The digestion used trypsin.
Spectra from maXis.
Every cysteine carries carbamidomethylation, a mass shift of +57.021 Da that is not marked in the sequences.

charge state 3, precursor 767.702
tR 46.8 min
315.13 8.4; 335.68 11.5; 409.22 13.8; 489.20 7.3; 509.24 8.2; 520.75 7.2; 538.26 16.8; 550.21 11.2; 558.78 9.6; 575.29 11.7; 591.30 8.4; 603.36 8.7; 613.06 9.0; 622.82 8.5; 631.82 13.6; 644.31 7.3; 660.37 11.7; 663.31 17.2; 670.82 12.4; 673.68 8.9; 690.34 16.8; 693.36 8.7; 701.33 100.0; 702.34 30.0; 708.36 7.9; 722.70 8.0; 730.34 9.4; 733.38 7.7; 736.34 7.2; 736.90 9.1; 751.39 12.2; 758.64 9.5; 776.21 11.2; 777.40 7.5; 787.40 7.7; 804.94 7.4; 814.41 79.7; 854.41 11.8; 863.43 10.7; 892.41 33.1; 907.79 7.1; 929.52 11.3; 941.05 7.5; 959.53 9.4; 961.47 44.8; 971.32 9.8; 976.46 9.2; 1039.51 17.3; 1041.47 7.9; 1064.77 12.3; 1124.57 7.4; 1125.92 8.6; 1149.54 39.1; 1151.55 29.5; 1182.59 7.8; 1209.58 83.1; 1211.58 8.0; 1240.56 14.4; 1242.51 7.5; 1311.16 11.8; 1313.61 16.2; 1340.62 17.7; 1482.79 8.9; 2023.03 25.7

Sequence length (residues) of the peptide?
Length: 19 residues.

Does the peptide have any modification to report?
Yes. What should be reported: deamidation on N1.

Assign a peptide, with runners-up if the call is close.
N[+0.9840]YAEAKDVFLGMFLYEYAR (0.98)

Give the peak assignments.
409.22 y3, 538.26 y4, 550.21 b5, 622.82 y10-18^2, 631.82 y10^2, 670.82 b12^2, 701.33 y5, 814.41 y6, 892.41 b8, 961.47 y7, 1149.54 y9, 1209.58 b11, 1340.62 b12, 2023.03 y17

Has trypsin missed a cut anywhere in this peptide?
Number missed: 1, directly after K6.

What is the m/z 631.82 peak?
At m/z 631.82: y10^2, corresponding to the last 10 residues (LGMFLYEYAR), charge 2+.

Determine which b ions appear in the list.
b5, b8, b11 and b12.